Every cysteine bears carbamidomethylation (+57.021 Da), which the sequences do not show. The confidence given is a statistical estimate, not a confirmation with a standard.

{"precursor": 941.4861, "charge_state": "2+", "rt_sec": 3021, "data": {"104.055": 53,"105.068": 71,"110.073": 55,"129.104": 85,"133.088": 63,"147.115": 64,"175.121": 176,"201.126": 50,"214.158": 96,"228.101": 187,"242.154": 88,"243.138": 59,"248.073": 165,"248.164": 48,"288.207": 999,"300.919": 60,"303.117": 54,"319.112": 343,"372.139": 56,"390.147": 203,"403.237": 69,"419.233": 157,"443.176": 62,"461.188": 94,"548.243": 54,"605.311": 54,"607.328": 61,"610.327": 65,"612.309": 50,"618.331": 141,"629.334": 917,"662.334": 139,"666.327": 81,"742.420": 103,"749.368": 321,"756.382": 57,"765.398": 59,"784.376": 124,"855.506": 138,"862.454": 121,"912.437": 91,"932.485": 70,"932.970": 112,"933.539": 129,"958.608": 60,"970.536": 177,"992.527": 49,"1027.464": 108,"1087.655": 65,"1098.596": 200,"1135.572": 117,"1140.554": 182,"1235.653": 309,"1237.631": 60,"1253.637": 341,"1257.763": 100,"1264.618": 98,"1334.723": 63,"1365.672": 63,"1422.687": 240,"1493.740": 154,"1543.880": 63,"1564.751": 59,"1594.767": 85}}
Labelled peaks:
y2 288.21
y5 629.33
b11 1253.64
y10 1235.65
y9 1098.60
b10 1140.55
y8 970.54
y1 175.12
y10++ 618.33
y7 855.51
b7 784.38
prec-NH3++ 932.97
b9 1027.46
y6 742.42
b8 912.44
b14 1594.77
prec-H2O++ 932.49
y3 403.24
y11 1334.72
a7 756.38
imm H 110.07
b5 548.24
imm M 104.06
y5-NH3 612.31
b2 201.13
Matches: {"LSMSEVHQDLIPEDIR": "99%"}
Theoretical neutral mass: 1880.9302 Da; Precursor mass error: +14.6 ppm; Intensity explained: 53%; Bonds covered: 11 of 15; Neutral mass: 1880.958 Da
Probably co-isolated: SCAAAGTECLISGWGNTK [z=2] - y1 147.12, b2 248.07, y2 248.16, b3 319.11, b4 390.15, y4 419.23, b5 461.19, y5 605.31, y6 662.33, y7 749.37, y8 862.45, y10 1135.57, y11 1264.62, y12 1365.67, y13 1422.69

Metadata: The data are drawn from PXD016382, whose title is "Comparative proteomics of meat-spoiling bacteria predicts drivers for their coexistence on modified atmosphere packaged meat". Sample conditions: material: bacterial cells; medium: meat simulation medium; time: exponential growth phase. Protein digestion was performed with trypsin. Acquisition: HCD on Q Exactive HF-X.